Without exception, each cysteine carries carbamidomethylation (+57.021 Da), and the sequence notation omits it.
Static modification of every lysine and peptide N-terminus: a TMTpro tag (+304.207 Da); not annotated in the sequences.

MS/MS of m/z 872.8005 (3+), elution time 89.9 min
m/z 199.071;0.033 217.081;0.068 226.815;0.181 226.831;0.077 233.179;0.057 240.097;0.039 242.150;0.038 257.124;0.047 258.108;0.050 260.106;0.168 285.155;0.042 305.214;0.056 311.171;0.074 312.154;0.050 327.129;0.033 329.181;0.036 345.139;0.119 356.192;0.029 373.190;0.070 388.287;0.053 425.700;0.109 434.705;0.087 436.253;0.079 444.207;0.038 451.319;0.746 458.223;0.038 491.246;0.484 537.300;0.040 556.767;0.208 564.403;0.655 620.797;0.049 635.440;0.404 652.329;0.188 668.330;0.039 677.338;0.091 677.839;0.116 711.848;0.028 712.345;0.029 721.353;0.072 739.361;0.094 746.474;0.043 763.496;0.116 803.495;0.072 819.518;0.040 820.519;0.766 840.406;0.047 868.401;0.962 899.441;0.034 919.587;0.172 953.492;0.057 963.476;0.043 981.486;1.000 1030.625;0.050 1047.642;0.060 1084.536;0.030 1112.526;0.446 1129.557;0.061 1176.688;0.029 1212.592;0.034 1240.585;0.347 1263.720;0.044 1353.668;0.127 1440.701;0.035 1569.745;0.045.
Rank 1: MTDSELMQLSEQVGQALK
P(correct): 99%
Runners-up: -
Modified residues: only the fixed ones; Precursor mass error: +0.0 ppm; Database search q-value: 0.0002; Measured neutral mass: 2615.380 Da
Interpreted peaks: TD-H2O internal at 199.071 | TD internal at 217.081 | EQ-H2O internal at 240.097 | QL internal at 242.150 | GQA internal at 257.124 | EQ internal at 258.108 | MQ internal at 260.106 | QVG internal at 285.155 | tag ion at 305.214 | QLS-H2O internal at 311.171 | SEQ-H2O internal at 327.129 | QLS internal at 329.181 | SEQ internal at 345.139 | VGQA internal at 356.192 | LMQ internal at 373.190 | b1 at 436.253 | SEQV internal at 444.207 | y1 at 451.319 | QLSE internal at 458.223 | b2 at 537.300 | y2 at 564.403 | y3 at 635.440 | b3 at 652.329 | b4-H2O at 721.353 | b4 at 739.361 | y4-NH3 at 746.474 | y4 at 763.496 | y5-NH3 at 803.495 | y5 at 820.519 | a5 at 840.406 | b5 at 868.401 | y6 at 919.587 | a6 at 953.492 | b6-H2O at 963.476 | b6 at 981.486 | y7-NH3 at 1030.625 | y7 at 1047.642 | a7 at 1084.536 | b7 at 1112.526 | y8 at 1176.688 | a8 at 1212.592 | b8 at 1240.585 | y9 at 1263.720 | b9 at 1353.668 | b10 at 1440.701 | b11 at 1569.745

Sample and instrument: Proteolysis was carried out with trypsin. The data come from Orbitrap Fusion Lumos.